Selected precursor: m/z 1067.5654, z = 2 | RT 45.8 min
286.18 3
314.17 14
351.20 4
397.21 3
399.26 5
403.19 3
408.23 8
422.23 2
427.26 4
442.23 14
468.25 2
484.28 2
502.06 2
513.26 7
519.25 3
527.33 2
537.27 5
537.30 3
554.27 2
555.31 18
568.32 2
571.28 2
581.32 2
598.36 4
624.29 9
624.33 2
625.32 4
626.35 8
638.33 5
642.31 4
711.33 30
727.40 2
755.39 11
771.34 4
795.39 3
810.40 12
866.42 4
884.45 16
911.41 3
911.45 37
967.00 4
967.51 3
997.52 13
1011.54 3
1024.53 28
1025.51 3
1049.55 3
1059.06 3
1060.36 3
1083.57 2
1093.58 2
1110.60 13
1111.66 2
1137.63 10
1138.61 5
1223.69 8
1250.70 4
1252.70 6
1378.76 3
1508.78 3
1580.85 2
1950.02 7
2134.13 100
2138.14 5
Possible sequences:
#1 IAELGAAEEILLTVSSEGFGK (secure)
Formula: C95H156N22O33 | Error: -2.0 ppm | Share of listed intensity explained: 79% | Cleavages seen: 17 of 20 | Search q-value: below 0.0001 | Order not fixed by the main ion series: I1-A2, F19-K21
Fragment annotation:
286.18 3 a3
314.17 14 b3
351.20 4 y3
397.21 3 unassigned
399.26 5 a4
403.19 3 internal VSSE
408.23 8 y4
422.23 2 unassigned
427.26 4 b4
442.23 14 unassigned
468.25 2 unassigned
484.28 2 b5
502.06 2 unassigned
513.26 7 unassigned
519.25 3 y5-18
527.33 2 unassigned
537.27 5 y5
537.30 3 b6-18
554.27 2 unassigned
555.31 18 b6
568.32 2 unassigned
571.28 2 unassigned
581.32 2 unassigned
598.36 4 a7
624.29 9 y6
624.33 2 unassigned
625.32 4 unassigned
626.35 8 b7
638.33 5 unassigned
642.31 4 unassigned
711.33 30 y7
727.40 2 a8
755.39 11 b8
771.34 4 unassigned
795.39 3 unassigned
810.40 12 y8
866.42 4 b9-18
884.45 16 b9
911.41 3 unassigned
911.45 37 y9
967.00 4 y19-17^2
967.51 3 unassigned
997.52 13 b10
1011.54 3 unassigned
1024.53 28 y10
1025.51 3 unassigned
1049.55 3 unassigned
1059.06 3 p-17^2
1060.36 3 unassigned
1083.57 2 unassigned
1093.58 2 unassigned
1110.60 13 b11
1111.66 2 unassigned
1137.63 10 y11
1138.61 5 unassigned
1223.69 8 b12
1250.70 4 y12
1252.70 6 unassigned
1378.76 3 unassigned
1508.78 3 y14
1580.85 2 unassigned
1950.02 7 y19
2134.13 100 p
2138.14 5 unassigned

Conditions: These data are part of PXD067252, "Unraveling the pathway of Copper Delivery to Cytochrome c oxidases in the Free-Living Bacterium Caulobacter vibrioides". Derived from Caulobacter vibrioides NA1000. Sample details: strain: NA1000; material: whole cells. Proteins were cut into peptides with trypsin. MS instrument: timsTOF Pro.